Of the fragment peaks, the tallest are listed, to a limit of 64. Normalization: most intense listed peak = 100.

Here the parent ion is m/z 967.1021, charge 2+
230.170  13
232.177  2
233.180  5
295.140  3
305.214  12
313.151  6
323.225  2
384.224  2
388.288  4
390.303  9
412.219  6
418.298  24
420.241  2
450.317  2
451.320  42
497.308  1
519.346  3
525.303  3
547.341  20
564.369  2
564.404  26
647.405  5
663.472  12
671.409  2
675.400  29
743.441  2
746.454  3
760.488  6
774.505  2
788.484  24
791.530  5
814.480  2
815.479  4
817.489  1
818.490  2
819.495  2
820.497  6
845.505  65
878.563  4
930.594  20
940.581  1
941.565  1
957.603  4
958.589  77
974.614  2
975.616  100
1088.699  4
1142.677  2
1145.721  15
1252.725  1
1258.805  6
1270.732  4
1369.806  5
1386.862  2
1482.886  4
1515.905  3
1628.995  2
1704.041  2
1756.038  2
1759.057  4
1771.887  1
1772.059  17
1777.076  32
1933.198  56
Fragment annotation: int. PSQ-H2O 295.140, tag ion 305.214, int. PSQ 313.151, a1 390.303, int. PSQV 412.219, b1 418.298, y1 451.320, a2 519.346, int. PSQVL 525.303, b2 547.341, y2 564.404, a3 647.405, y3 663.472, b3 675.400, a4 760.488, y4-NH3 774.505, b4 788.484, y4 791.530, b5 845.505, y5 878.563, a6 930.594, b6-H2O 940.581, b6-NH3 941.565, y6-H2O 957.603, b6 958.589, y6 975.616, y7 1088.699, b8 1142.677, y8 1145.721, b9-H2O 1252.725, y9 1258.805, b9 1270.732, b10 1369.806, y10 1386.862, b11 1482.886, y11 1515.905, prec 1933.198
Sequence: [TMTpro]-LEQLGIPSQVLK[TMTpro] (very strong)
Chemical formula: C76[13C]14H155N17[15N]4O24 | Theoretical neutral mass: 1932.1905 Da | Precursor mass error: -0.4 ppm | Intensity explained: 84% | Protein's organism: Python bivittatus | Observed mass: 1932.190 Da

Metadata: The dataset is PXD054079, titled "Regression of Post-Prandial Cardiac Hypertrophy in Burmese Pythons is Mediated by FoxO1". In terms of species, the sample is from Python bivittatus. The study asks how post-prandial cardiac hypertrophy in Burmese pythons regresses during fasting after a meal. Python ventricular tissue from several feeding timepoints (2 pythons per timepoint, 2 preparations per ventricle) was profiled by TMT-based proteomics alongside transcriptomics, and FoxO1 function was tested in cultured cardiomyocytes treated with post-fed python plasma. Sample details: material: heart ventricle tissue; mixed: pooled feeding timepoints (TMT multiplex). Digestion: trypsin. MS used: Q Exactive HF-X. Fragment peaks have been charge-reduced to 1+ wherever their charge could be determined.